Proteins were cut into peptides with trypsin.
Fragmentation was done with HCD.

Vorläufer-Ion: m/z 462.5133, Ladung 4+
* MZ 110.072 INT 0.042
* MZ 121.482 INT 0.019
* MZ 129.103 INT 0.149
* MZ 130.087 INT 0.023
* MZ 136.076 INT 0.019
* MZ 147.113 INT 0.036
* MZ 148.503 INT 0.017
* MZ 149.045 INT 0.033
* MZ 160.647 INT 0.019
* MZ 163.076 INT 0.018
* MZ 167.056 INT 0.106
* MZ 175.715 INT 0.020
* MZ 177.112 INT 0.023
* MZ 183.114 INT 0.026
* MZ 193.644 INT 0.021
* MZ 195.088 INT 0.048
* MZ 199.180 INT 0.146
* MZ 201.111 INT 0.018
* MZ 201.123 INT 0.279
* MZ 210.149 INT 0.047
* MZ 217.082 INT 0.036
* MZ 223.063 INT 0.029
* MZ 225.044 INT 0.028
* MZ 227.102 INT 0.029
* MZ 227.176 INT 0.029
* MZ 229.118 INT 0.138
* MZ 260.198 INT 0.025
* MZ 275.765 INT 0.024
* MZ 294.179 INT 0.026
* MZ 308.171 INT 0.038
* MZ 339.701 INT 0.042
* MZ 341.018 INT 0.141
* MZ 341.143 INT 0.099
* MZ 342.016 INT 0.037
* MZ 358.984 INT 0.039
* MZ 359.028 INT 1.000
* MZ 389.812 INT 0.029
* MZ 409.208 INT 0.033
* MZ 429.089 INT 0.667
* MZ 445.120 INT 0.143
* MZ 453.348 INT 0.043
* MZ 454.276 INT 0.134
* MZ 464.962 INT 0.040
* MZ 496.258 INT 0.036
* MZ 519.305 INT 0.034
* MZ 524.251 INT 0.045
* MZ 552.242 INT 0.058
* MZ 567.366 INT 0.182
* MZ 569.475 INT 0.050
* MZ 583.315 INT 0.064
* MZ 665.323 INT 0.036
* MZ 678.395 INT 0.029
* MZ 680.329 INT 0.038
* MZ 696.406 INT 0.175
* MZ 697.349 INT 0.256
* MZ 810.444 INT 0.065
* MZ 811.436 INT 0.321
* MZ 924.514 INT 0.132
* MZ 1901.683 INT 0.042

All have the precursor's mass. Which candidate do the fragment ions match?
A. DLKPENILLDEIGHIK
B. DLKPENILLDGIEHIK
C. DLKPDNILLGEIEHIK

Select A (DLKPENILLDEIGHIK).

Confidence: 99%
Annotation: 811.436 = y7, 201.123 = a2, 697.349 = b6, 567.366 = y5, 696.406 = y6, 129.103 = y1-H2O, 229.118 = b2, 454.276 = y4, 924.514 = y8, 810.444 = b7, 583.315 = b5, 339.701 = y6-H2O^2, 110.072 = immonium H, 308.171 = int. IGH, 680.329 = b6-NH3, 147.113 = y1, 519.305 = y9^2, 678.395 = y6-H2O, 260.198 = y2, 130.087 = y1-NH3